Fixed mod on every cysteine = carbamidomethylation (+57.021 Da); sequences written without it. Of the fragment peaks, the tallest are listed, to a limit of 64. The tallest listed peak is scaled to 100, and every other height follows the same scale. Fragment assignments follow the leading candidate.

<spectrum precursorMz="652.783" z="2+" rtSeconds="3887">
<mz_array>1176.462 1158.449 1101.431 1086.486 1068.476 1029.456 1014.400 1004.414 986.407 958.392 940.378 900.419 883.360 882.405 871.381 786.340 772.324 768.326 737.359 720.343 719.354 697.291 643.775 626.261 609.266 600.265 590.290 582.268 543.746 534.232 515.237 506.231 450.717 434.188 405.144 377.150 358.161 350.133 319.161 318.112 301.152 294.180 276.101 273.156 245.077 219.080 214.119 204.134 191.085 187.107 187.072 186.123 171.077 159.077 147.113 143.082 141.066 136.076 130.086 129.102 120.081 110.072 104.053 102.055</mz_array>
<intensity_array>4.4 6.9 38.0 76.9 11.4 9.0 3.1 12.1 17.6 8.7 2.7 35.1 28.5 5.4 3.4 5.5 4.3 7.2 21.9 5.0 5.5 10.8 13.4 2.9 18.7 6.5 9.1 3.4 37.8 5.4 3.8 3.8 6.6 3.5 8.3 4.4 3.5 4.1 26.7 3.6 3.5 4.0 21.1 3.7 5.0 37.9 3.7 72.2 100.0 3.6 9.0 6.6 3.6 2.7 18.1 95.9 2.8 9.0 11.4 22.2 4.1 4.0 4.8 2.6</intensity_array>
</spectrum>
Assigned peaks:
  147.113 y1
  204.134 y2
  319.161 y3
  434.188 y4
  590.290 y5
  737.359 y6
  900.419 y7
  450.717 y7++
  1029.456 y8
  515.237 y8++
  1086.486 y9
  543.746 y9++
  609.266 y10++
  219.080 b2
  276.101 b3
  405.144 b4
  871.381 b7
  986.407 b8
  1101.431 b9
  1158.449 b10
  129.102 y1-H2O
  130.086 y1-NH3
  186.123 y2-H2O
  187.107 y2-NH3
  301.152 y3-H2O
  719.354 y6-H2O
  882.405 y7-H2O
  506.231 y8-H2O++
  1068.476 y9-H2O
  600.265 y10-H2O++
  191.085 a2
  377.150 a4
  643.775 precursor-H2O++
  159.077 int(GE-CO)
  187.072 int(GE)
  318.112 int(MGE)
  350.133 int(GEY)
  534.232 int(FRDN[Deamidated])
  582.268 int(YFRD)
  102.055 imm(E)
  104.053 imm(M)
  120.081 imm(F)
  136.076 imm(Y)
Match: SMGEYFRDN[Deamidated]GK
Confidence: 99%
Chemical formula: C55H81N15O20S; Monoisotopic mass: 1303.5503 Da; Intensity explained: 76%; Bond coverage: 10 of 10; Neutral mass: 1303.551 Da; Residues whose order the peaks leave open: none

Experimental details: Origin (species): Homo sapiens. Recorded for this sample: method: Q Exactive, LC-MS/MS. MS/MS fragmentation: HCD.